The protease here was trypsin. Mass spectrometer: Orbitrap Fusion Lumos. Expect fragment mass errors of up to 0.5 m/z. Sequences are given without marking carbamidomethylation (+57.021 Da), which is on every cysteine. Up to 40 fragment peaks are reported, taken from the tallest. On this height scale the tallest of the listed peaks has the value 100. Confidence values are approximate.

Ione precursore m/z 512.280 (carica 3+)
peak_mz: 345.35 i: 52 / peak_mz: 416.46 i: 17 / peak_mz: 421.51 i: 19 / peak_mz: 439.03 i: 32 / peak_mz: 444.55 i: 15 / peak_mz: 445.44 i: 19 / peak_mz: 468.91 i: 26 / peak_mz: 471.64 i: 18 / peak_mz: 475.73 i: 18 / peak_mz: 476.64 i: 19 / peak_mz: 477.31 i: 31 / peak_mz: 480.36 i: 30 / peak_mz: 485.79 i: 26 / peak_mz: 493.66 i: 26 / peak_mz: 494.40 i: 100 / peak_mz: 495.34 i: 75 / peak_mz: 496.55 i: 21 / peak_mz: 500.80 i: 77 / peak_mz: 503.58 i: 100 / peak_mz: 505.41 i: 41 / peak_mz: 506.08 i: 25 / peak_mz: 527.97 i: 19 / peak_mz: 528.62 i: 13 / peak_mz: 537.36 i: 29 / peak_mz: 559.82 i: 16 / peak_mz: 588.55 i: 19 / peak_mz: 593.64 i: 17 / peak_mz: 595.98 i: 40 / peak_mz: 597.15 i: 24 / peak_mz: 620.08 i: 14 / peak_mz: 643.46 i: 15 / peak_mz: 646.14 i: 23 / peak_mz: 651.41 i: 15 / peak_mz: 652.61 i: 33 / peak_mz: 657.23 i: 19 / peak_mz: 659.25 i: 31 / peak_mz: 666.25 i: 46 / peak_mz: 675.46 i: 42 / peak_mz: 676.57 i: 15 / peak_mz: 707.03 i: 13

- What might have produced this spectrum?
  1. GEYILQTAAGSVLGR (confidence 98%)

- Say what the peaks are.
  345.35 (y3+); 416.46 (y9++); 439.03 (b8++); 444.55 (y4+); 480.36 (y10++); 588.55 (y6+); 593.64 (y12++); 595.98 (b12++); 652.61 (b13++)

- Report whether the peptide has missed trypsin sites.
  Missed cleavages: none.

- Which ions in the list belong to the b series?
  b8, b12 and b13.

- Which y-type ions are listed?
  y3, y4, y6, y9, y10 and y12.